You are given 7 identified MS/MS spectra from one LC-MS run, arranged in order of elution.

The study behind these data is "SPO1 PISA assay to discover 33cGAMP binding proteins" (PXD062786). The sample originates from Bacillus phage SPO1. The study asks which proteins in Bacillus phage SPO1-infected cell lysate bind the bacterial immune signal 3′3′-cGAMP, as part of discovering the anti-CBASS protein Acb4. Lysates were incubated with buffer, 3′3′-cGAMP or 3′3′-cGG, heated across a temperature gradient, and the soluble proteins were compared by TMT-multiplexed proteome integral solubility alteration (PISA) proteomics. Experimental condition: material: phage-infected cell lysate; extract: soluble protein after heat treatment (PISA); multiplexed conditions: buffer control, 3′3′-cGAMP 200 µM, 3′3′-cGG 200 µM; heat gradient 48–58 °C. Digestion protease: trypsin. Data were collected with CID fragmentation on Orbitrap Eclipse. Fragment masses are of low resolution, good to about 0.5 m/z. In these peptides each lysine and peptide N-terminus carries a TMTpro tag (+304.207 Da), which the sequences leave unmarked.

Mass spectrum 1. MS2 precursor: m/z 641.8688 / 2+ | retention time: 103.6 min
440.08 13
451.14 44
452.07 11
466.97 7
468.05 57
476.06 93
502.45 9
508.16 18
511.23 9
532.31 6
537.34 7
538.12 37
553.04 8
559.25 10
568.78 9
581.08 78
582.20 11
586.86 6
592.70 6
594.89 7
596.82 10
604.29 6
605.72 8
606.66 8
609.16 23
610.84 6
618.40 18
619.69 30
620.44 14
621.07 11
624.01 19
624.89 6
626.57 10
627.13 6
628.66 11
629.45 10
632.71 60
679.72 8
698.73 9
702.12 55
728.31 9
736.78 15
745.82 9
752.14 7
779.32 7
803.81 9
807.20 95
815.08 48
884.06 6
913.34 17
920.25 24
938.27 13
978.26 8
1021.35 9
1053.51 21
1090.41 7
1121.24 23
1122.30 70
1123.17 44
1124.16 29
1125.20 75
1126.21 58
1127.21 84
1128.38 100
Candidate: YIPELTSR
P(correct): 0.99
Calculated mass: 1281.7253 Da
Precursor mass error: -1.8 ppm
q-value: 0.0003
Peak identities:
440.08 13 a1
451.14 44 unassigned
452.07 11 unassigned
466.97 7 unassigned
468.05 57 b1
476.06 93 y4
502.45 9 unassigned
508.16 18 unassigned
511.23 9 unassigned
532.31 6 unassigned
537.34 7 unassigned
538.12 37 unassigned
553.04 8 a2
559.25 10 unassigned
568.78 9 unassigned
581.08 78 b2
582.20 11 b2+i
586.86 6 unassigned
592.70 6 unassigned
594.89 7 unassigned
596.82 10 unassigned
604.29 6 unassigned
605.72 8 unassigned
606.66 8 unassigned
609.16 23 unassigned
610.84 6 unassigned
618.40 18 unassigned
619.69 30 unassigned
620.44 14 unassigned
621.07 11 unassigned
624.01 19 unassigned
624.89 6 unassigned
626.57 10 unassigned
627.13 6 unassigned
628.66 11 unassigned
629.45 10 unassigned
632.71 60 p-H2O(2+)
679.72 8 unassigned
698.73 9 unassigned
702.12 55 y6
728.31 9 unassigned
736.78 15 unassigned
745.82 9 unassigned
752.14 7 unassigned
779.32 7 a4
803.81 9 unassigned
807.20 95 b4
815.08 48 y7
884.06 6 unassigned
913.34 17 unassigned
920.25 24 b5
938.27 13 unassigned
978.26 8 unassigned
1021.35 9 b6
1053.51 21 unassigned
1090.41 7 b7-H2O
1121.24 23 unassigned
1122.30 70 unassigned
1123.17 44 unassigned
1124.16 29 unassigned
1125.20 75 unassigned
1126.21 58 unassigned
1127.21 84 unassigned
1128.38 100 unassigned

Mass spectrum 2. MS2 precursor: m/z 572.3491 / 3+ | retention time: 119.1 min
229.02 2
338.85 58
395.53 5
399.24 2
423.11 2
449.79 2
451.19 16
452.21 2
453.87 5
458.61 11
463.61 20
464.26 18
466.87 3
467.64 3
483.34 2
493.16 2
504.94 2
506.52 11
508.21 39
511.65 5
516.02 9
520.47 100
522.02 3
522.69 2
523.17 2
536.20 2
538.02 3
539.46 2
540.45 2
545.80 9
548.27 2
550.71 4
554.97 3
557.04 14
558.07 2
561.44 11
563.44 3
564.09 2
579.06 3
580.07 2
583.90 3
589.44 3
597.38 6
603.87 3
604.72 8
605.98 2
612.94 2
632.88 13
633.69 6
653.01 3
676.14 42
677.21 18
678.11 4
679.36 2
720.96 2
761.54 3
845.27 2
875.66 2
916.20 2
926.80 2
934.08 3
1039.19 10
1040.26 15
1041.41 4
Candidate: HIELEIPAGK
P(correct): 0.99
Calculated mass: 1714.0275 Da
Precursor mass error: -1.2 ppm
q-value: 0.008
Peak identities:
229.02 2 unassigned
338.85 58 y4(2+)
395.53 5 unassigned
399.24 2 b4(2+)
423.11 2 unassigned
449.79 2 unassigned
451.19 16 y1
452.21 2 y1+i
453.87 5 unassigned
458.61 11 unassigned
463.61 20 b5(2+)
464.26 18 unassigned
466.87 3 unassigned
467.64 3 unassigned
483.34 2 unassigned
493.16 2 unassigned
504.94 2 unassigned
506.52 11 unassigned
508.21 39 y2
511.65 5 unassigned
516.02 9 y7(2+)
520.47 100 b6(2+)
522.02 3 unassigned
522.69 2 unassigned
523.17 2 unassigned
536.20 2 unassigned
538.02 3 unassigned
539.46 2 unassigned
540.45 2 unassigned
545.80 9 unassigned
548.27 2 unassigned
550.71 4 unassigned
554.97 3 unassigned
557.04 14 unassigned
558.07 2 unassigned
561.44 11 unassigned
563.44 3 unassigned
564.09 2 unassigned
579.06 3 unassigned
580.07 2 unassigned
583.90 3 unassigned
589.44 3 unassigned
597.38 6 unassigned
603.87 3 unassigned
604.72 8 unassigned
605.98 2 unassigned
612.94 2 unassigned
632.88 13 b9(2+)
633.69 6 unassigned
653.01 3 unassigned
676.14 42 y4
677.21 18 y4+i
678.11 4 unassigned
679.36 2 unassigned
720.96 2 unassigned
761.54 3 unassigned
845.27 2 unassigned
875.66 2 unassigned
916.20 2 unassigned
926.80 2 unassigned
934.08 3 unassigned
1039.19 10 unassigned
1040.26 15 unassigned
1041.41 4 unassigned

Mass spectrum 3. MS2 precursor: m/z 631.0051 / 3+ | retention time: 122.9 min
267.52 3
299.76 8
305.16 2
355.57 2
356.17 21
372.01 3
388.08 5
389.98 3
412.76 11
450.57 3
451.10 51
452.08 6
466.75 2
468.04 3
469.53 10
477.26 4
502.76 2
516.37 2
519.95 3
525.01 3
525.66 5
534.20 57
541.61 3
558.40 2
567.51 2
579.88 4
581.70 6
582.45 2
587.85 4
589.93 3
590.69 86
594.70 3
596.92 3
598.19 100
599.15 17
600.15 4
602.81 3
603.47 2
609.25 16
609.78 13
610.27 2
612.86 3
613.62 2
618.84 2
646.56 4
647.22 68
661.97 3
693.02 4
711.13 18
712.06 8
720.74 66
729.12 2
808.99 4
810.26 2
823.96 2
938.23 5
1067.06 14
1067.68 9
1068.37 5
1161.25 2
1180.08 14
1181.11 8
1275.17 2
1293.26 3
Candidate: LDEM(+15.99)EELLM(+15.99)K
P(correct): 0.99
Calculated mass: 1889.9975 Da
Precursor mass error: -2.1 ppm
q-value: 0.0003
Peak identities:
267.52 3 unassigned
299.76 8 y2(2+)
305.16 2 unassigned
355.57 2 unassigned
356.17 21 y3(2+)
372.01 3 unassigned
388.08 5 unassigned
389.98 3 unassigned
412.76 11 y4(2+)
450.57 3 unassigned
451.10 51 y1
452.08 6 y1+i
466.75 2 unassigned
468.04 3 unassigned
469.53 10 b5(2+)
477.26 4 y5(2+)
502.76 2 unassigned
516.37 2 unassigned
519.95 3 unassigned
525.01 3 unassigned
525.66 5 unassigned
534.20 57 b6(2+)
541.61 3 y6(2+)
558.40 2 unassigned
567.51 2 unassigned
579.88 4 unassigned
581.70 6 unassigned
582.45 2 unassigned
587.85 4 unassigned
589.93 3 unassigned
590.69 86 b7(2+)
594.70 3 unassigned
596.92 3 unassigned
598.19 100 y2
599.15 17 y2+i
600.15 4 unassigned
602.81 3 unassigned
603.47 2 unassigned
609.25 16 unassigned
609.78 13 unassigned
610.27 2 unassigned
612.86 3 unassigned
613.62 2 unassigned
618.84 2 unassigned
646.56 4 unassigned
647.22 68 b8(2+)
661.97 3 unassigned
693.02 4 unassigned
711.13 18 y3
712.06 8 y3+i
720.74 66 b9(2+)
729.12 2 unassigned
808.99 4 unassigned
810.26 2 unassigned
823.96 2 unassigned
938.23 5 b5
1067.06 14 b6
1067.68 9 unassigned
1068.37 5 unassigned
1161.25 2 unassigned
1180.08 14 b7
1181.11 8 b7+i
1275.17 2 unassigned
1293.26 3 unassigned

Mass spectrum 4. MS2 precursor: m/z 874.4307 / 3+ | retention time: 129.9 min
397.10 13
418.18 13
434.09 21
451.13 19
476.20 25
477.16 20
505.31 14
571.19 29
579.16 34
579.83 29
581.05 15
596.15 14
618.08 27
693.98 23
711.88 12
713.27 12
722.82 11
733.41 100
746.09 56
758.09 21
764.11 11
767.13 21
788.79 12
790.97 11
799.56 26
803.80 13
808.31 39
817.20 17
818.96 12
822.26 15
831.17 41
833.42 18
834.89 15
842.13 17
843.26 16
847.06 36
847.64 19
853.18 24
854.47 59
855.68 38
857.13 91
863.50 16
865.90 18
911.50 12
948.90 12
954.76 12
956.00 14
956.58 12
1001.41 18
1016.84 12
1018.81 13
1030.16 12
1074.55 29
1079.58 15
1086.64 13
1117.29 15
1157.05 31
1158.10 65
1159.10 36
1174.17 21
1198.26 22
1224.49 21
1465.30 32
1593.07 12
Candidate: GAYDM(+15.99)NGQPGLELTSYQSLTR
P(correct): 0.85
Alternative assignments: anything else (prob. 0.15)
Calculated mass: 2620.2764 Da
Precursor mass error: -2.3 ppm
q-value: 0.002
Peak identities:
397.10 13 unassigned
418.18 13 unassigned
434.09 21 unassigned
451.13 19 unassigned
476.20 25 y4
477.16 20 unassigned
505.31 14 unassigned
571.19 29 unassigned
579.16 34 unassigned
579.83 29 unassigned
581.05 15 unassigned
596.15 14 b3
618.08 27 unassigned
693.98 23 unassigned
711.88 12 unassigned
713.27 12 b11(2+)
722.82 11 unassigned
733.41 100 unassigned
746.09 56 unassigned
758.09 21 unassigned
764.11 11 unassigned
767.13 21 y6
788.79 12 unassigned
790.97 11 unassigned
799.56 26 unassigned
803.80 13 unassigned
808.31 39 unassigned
817.20 17 unassigned
818.96 12 unassigned
822.26 15 unassigned
831.17 41 unassigned
833.42 18 unassigned
834.89 15 unassigned
842.13 17 unassigned
843.26 16 unassigned
847.06 36 unassigned
847.64 19 unassigned
853.18 24 unassigned
854.47 59 y7
855.68 38 unassigned
857.13 91 unassigned
863.50 16 unassigned
865.90 18 unassigned
911.50 12 unassigned
948.90 12 unassigned
954.76 12 unassigned
956.00 14 y17(2+)
956.58 12 unassigned
1001.41 18 unassigned
1016.84 12 unassigned
1018.81 13 unassigned
1030.16 12 unassigned
1074.55 29 unassigned
1079.58 15 unassigned
1086.64 13 unassigned
1117.29 15 b18(2+)
1157.05 31 unassigned
1158.10 65 unassigned
1159.10 36 unassigned
1174.17 21 unassigned
1198.26 22 unassigned
1224.49 21 b20(2+)
1465.30 32 unassigned
1593.07 12 unassigned

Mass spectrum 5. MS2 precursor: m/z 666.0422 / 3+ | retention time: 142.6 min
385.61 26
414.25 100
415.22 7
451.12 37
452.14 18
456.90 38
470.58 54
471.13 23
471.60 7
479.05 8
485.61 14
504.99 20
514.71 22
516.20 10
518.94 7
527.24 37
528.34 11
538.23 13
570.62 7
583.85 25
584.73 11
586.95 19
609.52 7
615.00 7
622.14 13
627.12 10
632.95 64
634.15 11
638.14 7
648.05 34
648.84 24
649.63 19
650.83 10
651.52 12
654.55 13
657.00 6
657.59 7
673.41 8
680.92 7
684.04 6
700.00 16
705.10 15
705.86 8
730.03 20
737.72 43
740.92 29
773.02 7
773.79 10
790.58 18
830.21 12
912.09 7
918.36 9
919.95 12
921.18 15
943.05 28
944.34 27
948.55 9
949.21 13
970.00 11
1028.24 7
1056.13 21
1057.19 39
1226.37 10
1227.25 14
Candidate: AEQHGIINELAVLER
P(correct): 0.99
Calculated mass: 1995.1074 Da
Precursor mass error: -1.3 ppm
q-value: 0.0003
Peak identities:
385.61 26 b4(2+)
414.25 100 unassigned
415.22 7 unassigned
451.12 37 unassigned
452.14 18 unassigned
456.90 38 unassigned
470.58 54 b6(2+)
471.13 23 unassigned
471.60 7 unassigned
479.05 8 unassigned
485.61 14 unassigned
504.99 20 b2
514.71 22 unassigned
516.20 10 y4
518.94 7 unassigned
527.24 37 b7(2+)
528.34 11 unassigned
538.23 13 unassigned
570.62 7 unassigned
583.85 25 b8(2+)
584.73 11 unassigned
586.95 19 y5
609.52 7 unassigned
615.00 7 b3-H2O
622.14 13 unassigned
627.12 10 unassigned
632.95 64 b3
634.15 11 b3+i
638.14 7 unassigned
648.05 34 unassigned
648.84 24 unassigned
649.63 19 unassigned
650.83 10 unassigned
651.52 12 unassigned
654.55 13 unassigned
657.00 6 unassigned
657.59 7 unassigned
673.41 8 unassigned
680.92 7 unassigned
684.04 6 unassigned
700.00 16 y6
705.10 15 b10(2+)
705.86 8 unassigned
730.03 20 unassigned
737.72 43 unassigned
740.92 29 b11(2+)
773.02 7 unassigned
773.79 10 unassigned
790.58 18 b12(2+)
830.21 12 unassigned
912.09 7 a6
918.36 9 unassigned
919.95 12 unassigned
921.18 15 unassigned
943.05 28 y8
944.34 27 unassigned
948.55 9 unassigned
949.21 13 unassigned
970.00 11 unassigned
1028.24 7 unassigned
1056.13 21 y9
1057.19 39 unassigned
1226.37 10 y11
1227.25 14 unassigned

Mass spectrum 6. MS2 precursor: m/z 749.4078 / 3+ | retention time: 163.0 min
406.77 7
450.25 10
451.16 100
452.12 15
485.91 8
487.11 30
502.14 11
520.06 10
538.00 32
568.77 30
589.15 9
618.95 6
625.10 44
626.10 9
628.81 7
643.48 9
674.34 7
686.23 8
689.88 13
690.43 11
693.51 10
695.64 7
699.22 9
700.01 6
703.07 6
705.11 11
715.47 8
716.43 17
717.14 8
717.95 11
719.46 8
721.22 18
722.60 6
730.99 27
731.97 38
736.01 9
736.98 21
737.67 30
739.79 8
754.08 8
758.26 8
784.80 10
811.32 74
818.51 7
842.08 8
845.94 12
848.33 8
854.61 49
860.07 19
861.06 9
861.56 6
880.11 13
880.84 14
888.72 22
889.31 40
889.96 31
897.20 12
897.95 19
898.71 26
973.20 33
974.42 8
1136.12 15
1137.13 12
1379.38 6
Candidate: NEALQLYDQLESSK
P(correct): 0.99
Calculated mass: 2245.2087 Da
Precursor mass error: -3.2 ppm
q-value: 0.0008
Peak identities:
406.77 7 unassigned
450.25 10 unassigned
451.16 100 y1
452.12 15 y1+i
485.91 8 unassigned
487.11 30 unassigned
502.14 11 unassigned
520.06 10 a2 or y2-H2O
538.00 32 y2
568.77 30 b7(2+)
589.15 9 unassigned
618.95 6 b3
625.10 44 y3
626.10 9 unassigned
628.81 7 unassigned
643.48 9 unassigned
674.34 7 unassigned
686.23 8 unassigned
689.88 13 unassigned
690.43 11 b9(2+)
693.51 10 y9(2+)
695.64 7 unassigned
699.22 9 unassigned
700.01 6 unassigned
703.07 6 unassigned
705.11 11 unassigned
715.47 8 unassigned
716.43 17 unassigned
717.14 8 unassigned
717.95 11 unassigned
719.46 8 unassigned
721.22 18 unassigned
722.60 6 unassigned
730.99 27 unassigned
731.97 38 b4
736.01 9 unassigned
736.98 21 unassigned
737.67 30 b10-H2O(2+)
739.79 8 unassigned
754.08 8 y4
758.26 8 y10(2+)
784.80 10 unassigned
811.32 74 b11(2+)
818.51 7 unassigned
842.08 8 b5-H2O
845.94 12 unassigned
848.33 8 unassigned
854.61 49 b12(2+)
860.07 19 b5
861.06 9 b5+i
861.56 6 unassigned
880.11 13 unassigned
880.84 14 unassigned
888.72 22 unassigned
889.31 40 b13-H2O(2+)
889.96 31 unassigned
897.20 12 unassigned
897.95 19 unassigned
898.71 26 unassigned
973.20 33 b6
974.42 8 unassigned
1136.12 15 unassigned
1137.13 12 unassigned
1379.38 6 b9

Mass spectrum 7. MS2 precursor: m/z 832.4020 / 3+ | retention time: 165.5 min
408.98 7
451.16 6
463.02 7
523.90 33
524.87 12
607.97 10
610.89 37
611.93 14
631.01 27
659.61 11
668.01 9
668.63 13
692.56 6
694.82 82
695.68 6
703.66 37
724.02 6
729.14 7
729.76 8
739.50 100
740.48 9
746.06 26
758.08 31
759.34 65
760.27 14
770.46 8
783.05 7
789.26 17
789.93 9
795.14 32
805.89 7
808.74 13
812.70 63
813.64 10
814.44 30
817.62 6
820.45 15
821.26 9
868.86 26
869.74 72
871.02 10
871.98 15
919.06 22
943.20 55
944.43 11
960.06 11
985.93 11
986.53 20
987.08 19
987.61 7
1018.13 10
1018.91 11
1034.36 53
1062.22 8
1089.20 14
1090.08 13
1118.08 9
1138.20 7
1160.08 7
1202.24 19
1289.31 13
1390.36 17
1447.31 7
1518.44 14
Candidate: TTTPEEVGDTAAFLFSDM(+15.99)SR
P(correct): 0.90
Calculated mass: 2494.1858 Da
Precursor mass error: -0.7 ppm
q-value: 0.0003
Peak identities:
408.98 7 y3
451.16 6 unassigned
463.02 7 unassigned
523.90 33 y4
524.87 12 y4+i
607.97 10 b3
610.89 37 y5
611.93 14 y5+i
631.01 27 y11(2+)
659.61 11 unassigned
668.01 9 unassigned
668.63 13 b10(2+)
692.56 6 unassigned
694.82 82 b11-H2O(2+)
695.68 6 unassigned
703.66 37 b11(2+)
724.02 6 unassigned
729.14 7 unassigned
729.76 8 unassigned
739.50 100 b12(2+)
740.48 9 unassigned
746.06 26 unassigned
758.08 31 y6
759.34 65 unassigned
760.27 14 unassigned
770.46 8 unassigned
783.05 7 unassigned
789.26 17 unassigned
789.93 9 unassigned
795.14 32 unassigned
805.89 7 unassigned
808.74 13 unassigned
812.70 63 b13(2+)
813.64 10 unassigned
814.44 30 unassigned
817.62 6 unassigned
820.45 15 unassigned
821.26 9 unassigned
868.86 26 unassigned
869.74 72 b14(2+)
871.02 10 y7
871.98 15 unassigned
919.06 22 unassigned
943.20 55 b15(2+)
944.43 11 unassigned
960.06 11 unassigned
985.93 11 unassigned
986.53 20 b16(2+)
987.08 19 unassigned
987.61 7 unassigned
1018.13 10 y8
1018.91 11 unassigned
1034.36 53 unassigned
1062.22 8 b7
1089.20 14 y9
1090.08 13 unassigned
1118.08 9 unassigned
1138.20 7 unassigned
1160.08 7 y10
1202.24 19 unassigned
1289.31 13 unassigned
1390.36 17 unassigned
1447.31 7 unassigned
1518.44 14 unassigned